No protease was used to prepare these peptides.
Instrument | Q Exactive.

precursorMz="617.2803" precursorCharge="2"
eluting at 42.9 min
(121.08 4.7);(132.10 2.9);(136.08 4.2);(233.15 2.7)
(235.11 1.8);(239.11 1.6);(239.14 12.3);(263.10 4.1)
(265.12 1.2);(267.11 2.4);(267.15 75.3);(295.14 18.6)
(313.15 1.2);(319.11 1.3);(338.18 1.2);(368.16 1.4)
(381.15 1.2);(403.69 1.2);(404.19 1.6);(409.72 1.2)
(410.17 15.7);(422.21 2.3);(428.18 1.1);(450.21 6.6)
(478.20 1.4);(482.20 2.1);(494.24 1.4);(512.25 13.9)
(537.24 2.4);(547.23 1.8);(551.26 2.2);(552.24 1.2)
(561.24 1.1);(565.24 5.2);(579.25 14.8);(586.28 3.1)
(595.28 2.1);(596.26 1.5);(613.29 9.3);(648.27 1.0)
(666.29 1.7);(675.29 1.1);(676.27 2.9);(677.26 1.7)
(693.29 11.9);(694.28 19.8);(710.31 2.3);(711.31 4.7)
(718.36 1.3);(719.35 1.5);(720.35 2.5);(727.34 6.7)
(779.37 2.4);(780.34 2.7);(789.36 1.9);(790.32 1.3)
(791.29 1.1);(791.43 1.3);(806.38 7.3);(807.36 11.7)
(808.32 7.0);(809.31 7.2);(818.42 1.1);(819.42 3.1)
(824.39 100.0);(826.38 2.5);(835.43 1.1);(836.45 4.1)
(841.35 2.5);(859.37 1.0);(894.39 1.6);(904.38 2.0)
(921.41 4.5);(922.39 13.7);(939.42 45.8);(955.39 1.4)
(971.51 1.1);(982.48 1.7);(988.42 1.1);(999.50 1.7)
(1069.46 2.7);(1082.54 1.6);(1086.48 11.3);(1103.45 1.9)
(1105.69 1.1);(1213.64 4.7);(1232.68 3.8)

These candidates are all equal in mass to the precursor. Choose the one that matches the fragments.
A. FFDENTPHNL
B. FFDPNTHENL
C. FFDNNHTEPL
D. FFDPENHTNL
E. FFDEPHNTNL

B, that is, FFDPNTHENL.

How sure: 99%
Annotated peaks:
132.10 y(1)
235.11 internal FD-28
239.11 internal TH
263.10 internal FD
267.11 internal HE
267.15 a(2)
295.14 b(2)
313.15 internal PNT
368.16 internal THE
381.15 internal HEN
403.69 y(7)-18^2
404.19 y(7)-17^2
410.17 b(3)
428.18 internal DPNT
450.21 internal PNTH
482.20 internal NTHE
494.24 y(4)-18
512.25 y(4)
579.25 internal PNTHE
595.28 y(5)-18
613.29 y(5)
693.29 internal PNTHEN
710.31 y(6)-17
727.34 y(6)
806.38 y(7)-18
807.36 y(7)-17
824.39 y(7)
859.37 b(7)
921.41 y(8)-18
922.39 y(8)-17
939.42 y(8)
988.42 b(8)
1069.46 y(9)-17
1086.48 y(9)